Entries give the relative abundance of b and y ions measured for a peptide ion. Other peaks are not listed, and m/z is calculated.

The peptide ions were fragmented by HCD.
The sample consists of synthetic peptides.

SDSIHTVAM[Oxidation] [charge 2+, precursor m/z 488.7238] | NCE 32
<pre>
166.053|100 (y1+)
203.066|16 (b2+)
237.090|27 (y2+)
290.098|6 (b3+)
321.148|1 (b6++)
336.159|1 (y3+)
403.182|1 (b4+)
437.206|1 (y4+)
540.241|8 (b5+)
574.265|5 (y5+)
641.289|12 (b6+)
687.349|2 (y6+)
740.357|5 (b7+)
774.381|6 (y7+)
889.408|1 (y8+)
</pre>

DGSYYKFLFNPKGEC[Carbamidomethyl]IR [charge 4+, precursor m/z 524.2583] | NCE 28
<pre>
173.056|19 (b2+)
175.119|22 (y1+)
260.088|6 (b3+)
288.203|6 (y2+)
374.190|6 (y9+++)
381.700|4 (y6++)
430.226|45 (y7++)
460.908|8 (y11+++)
487.248|30 (y8++)
503.606|22 (y12+++)
557.961|40 (y13+++)
560.782|79 (y9++)
561.269|49 (b9++)
586.214|5 (b5+)
612.315|61 (y14+++)
617.324|46 (y10++)
634.298|28 (y5+)
641.326|89 (y15+++)
660.333|100 (y16+++)
690.858|54 (y11++)
754.906|14 (y12++)
836.437|7 (y13++)
859.445|10 (y7+)
861.378|9 (b7+)
</pre>

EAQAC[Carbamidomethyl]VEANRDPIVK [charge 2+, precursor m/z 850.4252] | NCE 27
<pre>
147.113|10 (y1+)
201.087|1 (b2+)
246.181|26 (y2+)
329.146|7 (b3+)
359.265|1 (y3+)
400.183|4 (b4+)
456.318|100 (y4+)
560.213|3 (b5+)
571.345|2 (y5+)
622.770|6 (b11++)
650.838|4 (y11++)
659.282|4 (b6+)
671.296|9 (b12++)
686.356|6 (y12++)
727.446|2 (y6+)
727.838|14 (b13++)
750.385|9 (y13++)
777.372|10 (b14++)
785.904|9 (y14++)
788.324|3 (b7+)
859.361|1 (b8+)
912.526|10 (y8+)
1041.569|10 (y9+)
1129.505|4 (b10+)
1140.637|6 (y10+)
1244.532|76 (b11+)
1300.668|8 (y11+)
1371.705|6 (y12+)
1454.669|10 (b13+)
1553.738|6 (b14+)
</pre>

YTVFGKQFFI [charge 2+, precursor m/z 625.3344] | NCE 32
<pre>
132.102|42 (y1+)
265.118|100 (b2+)
279.170|52 (y2+)
364.187|9 (b3+)
554.297|7 (y4+)
682.392|12 (y5+)
696.372|11 (b6+)
739.414|62 (y6+)
824.430|40 (b7+)
886.482|80 (y7+)
971.499|38 (b8+)
985.551|37 (y8+)
1086.598|9 (y9+)
1118.567|10 (b9+)
</pre>

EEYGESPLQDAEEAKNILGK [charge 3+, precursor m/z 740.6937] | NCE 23
<pre>
147.113|1 (y1+)
204.134|2 (y2+)
259.092|23 (b2+)
317.218|2 (y3+)
422.156|4 (b3+)
479.177|2 (b4+)
536.803|1 (y10++)
544.345|1 (y5+)
594.317|4 (y11++)
608.220|3 (b5+)
658.346|4 (y12++)
695.252|1 (b6+)
714.888|2 (y13++)
743.477|1 (y7+)
763.415|68 (y14++)
806.931|100 (y15++)
871.452|18 (y16++)
899.963|57 (y17++)
981.494|47 (y18++)
1046.016|1 (y19++)
1072.600|1 (y10+)
1187.627|1 (y11+)
</pre>

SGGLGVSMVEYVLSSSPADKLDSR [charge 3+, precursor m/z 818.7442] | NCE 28
<pre>
145.061|4 (b2+)
175.119|3 (y1+)
202.082|26 (b3+)
262.151|20 (y2+)
315.166|16 (b4+)
367.196|1 (y6++)
372.188|16 (b5+)
451.241|2 (y8++)
471.256|19 (b6+)
490.262|2 (y4+)
558.288|2 (b7+)
581.789|3 (y11++)
618.357|4 (y5+)
638.331|4 (y12++)
687.865|2 (y13++)
733.384|2 (y6+)
769.396|9 (y14++)
804.421|2 (y7+)
833.918|14 (y15++)
883.452|17 (y16++)
901.474|12 (y8+)
948.972|18 (y17++)
988.506|6 (y9+)
992.488|100 (y18++)
1042.022|20 (y19++)
1070.533|76 (y20++)
1075.538|6 (y10+)
1127.075|3 (y21++)
1162.570|10 (y11+)
1275.654|7 (y12+)
1374.722|3 (y13+)
</pre>

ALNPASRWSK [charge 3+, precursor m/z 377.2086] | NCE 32
<pre>
147.113|10 (y1+)
185.128|23 (b2+)
234.145|6 (y2+)
299.171|2 (b3+)
332.182|2 (y5++)
367.701|8 (y6++)
416.227|100 (y7++)
420.224|4 (y3+)
473.249|11 (y8++)
576.325|4 (y4+)
663.357|40 (y5+)
734.394|57 (y6+)
831.447|29 (y7+)
</pre>

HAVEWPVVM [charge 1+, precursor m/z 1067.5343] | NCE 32
<pre>
209.103|73 (b2+)
308.172|40 (b3+)
437.214|100 (b4+)
445.248|17 (y4+)
623.294|92 (b5+)
631.327|17 (y5+)
720.346|22 (b6+)
819.415|19 (b7+)
</pre>